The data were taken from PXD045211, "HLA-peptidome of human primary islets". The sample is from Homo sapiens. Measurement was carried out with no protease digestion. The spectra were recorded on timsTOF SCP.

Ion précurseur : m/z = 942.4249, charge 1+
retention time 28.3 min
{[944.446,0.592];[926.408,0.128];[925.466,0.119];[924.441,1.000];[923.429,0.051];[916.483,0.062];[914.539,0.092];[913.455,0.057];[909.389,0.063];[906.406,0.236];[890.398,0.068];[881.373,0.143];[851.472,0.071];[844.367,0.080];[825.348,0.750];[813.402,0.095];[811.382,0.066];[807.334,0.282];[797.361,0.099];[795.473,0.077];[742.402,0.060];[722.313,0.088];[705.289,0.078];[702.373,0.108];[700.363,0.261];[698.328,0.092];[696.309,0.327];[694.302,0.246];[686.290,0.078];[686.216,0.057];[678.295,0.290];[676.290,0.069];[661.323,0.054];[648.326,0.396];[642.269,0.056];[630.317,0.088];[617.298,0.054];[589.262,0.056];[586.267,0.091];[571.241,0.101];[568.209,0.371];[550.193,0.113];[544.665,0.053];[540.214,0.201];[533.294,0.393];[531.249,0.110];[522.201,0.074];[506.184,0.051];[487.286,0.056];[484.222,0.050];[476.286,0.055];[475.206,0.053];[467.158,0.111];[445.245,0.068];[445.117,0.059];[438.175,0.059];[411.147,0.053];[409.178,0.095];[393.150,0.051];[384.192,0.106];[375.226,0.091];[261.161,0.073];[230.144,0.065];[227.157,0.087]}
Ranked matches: {"MYDGTKEV": "secure"}
Modifications: none
Mass error: +1.3 ppm
Bonds covered: 7 of 7
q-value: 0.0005
From protein: Interferon regulatory factor 6 (IRF6, O14896)
Position in protein: 96-103
Interpreted peaks: 375.226 = y3, 467.158 = b4, 476.286 = y4, 533.294 = y5, 540.214 = a5, 550.193 = b5-H2O, 568.209 = b5, 630.317 = y6-H2O, 648.326 = y6, 678.295 = b6-H2O, 696.309 = b6, 797.361 = a7, 807.334 = b7-H2O, 811.382 = y7, 825.348 = b7, 924.441 = p-H2O